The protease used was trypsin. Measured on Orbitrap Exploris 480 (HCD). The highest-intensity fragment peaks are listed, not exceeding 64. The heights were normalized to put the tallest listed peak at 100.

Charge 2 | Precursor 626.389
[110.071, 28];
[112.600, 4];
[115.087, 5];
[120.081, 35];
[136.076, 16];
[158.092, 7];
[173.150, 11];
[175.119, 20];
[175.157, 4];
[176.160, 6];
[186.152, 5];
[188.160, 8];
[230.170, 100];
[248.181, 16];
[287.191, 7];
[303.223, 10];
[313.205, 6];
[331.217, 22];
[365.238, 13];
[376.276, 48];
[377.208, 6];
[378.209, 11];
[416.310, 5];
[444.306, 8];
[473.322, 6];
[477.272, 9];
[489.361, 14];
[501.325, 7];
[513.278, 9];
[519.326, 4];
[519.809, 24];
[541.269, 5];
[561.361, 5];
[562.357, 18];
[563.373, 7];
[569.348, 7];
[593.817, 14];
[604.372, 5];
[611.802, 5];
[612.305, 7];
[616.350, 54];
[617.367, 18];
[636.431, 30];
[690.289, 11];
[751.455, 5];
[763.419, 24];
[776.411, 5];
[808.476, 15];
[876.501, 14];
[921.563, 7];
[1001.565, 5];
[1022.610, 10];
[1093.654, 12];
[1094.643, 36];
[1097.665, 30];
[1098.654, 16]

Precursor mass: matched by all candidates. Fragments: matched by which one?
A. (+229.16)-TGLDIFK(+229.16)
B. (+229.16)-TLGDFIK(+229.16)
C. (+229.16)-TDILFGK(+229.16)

The answer is (+229.16)-TLGDFIK(+229.16), option B. Matched b and y ions stand at 8 for A, 12 for B and 4 for C.

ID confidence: 99%
Annotated peaks: 120.081 Imm-F, 230.170 cleaved tag, 303.223 a1, 331.217 b1, 376.276 y1, 416.310 a2, 444.306 b2, 473.322 a3, 489.361 y2, 501.325 b3, 616.350 b4, 636.431 y3, 751.455 y4, 763.419 b5, 808.476 y5, 876.501 b6, 921.563 y6